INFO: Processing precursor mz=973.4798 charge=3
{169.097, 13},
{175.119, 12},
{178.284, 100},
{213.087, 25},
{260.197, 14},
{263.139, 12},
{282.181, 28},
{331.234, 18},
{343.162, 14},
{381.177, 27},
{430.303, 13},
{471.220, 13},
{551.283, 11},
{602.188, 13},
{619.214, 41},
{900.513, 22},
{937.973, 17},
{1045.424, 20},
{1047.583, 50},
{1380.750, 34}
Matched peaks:
- 260.197: y2+ +LK
- 331.234: y3+ +A
- 430.303: y4+ +V
- 900.513: y8+
- 1047.583: y9+ +F
- 1380.750: y12+ +GYI
- 619.214: b5+
- 1045.424: b9+
- 602.188: b5-NH3+
- 169.097: internal-PA
- 213.087: internal-PD
- 282.181: internal-PAI
- 343.162: internal-NDI
- 381.177: internal-PDPA
- 471.220: internal-QNDI
- 551.283: internal-PDPAIG
Candidate: M(+15.99)NNNEPDTLPDPAIGYIFQNDIVALK
Match probability: 0.90
PTMs: oxidation on M1
Formula: C129H200N32O43S
Monoisotopic mass: 2917.4168 Da
Mass error: +0.3 ppm
Explained intensity: 72%
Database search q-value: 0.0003
Stretches of unproven order: M1-E5, P6-L9, P10-I14, G15-I17, Q19-I22, L25-K26

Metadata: Organism of origin: Escherichia coli. Proteins were cut into peptides with trypsin. Data were collected on Orbitrap Fusion Lumos.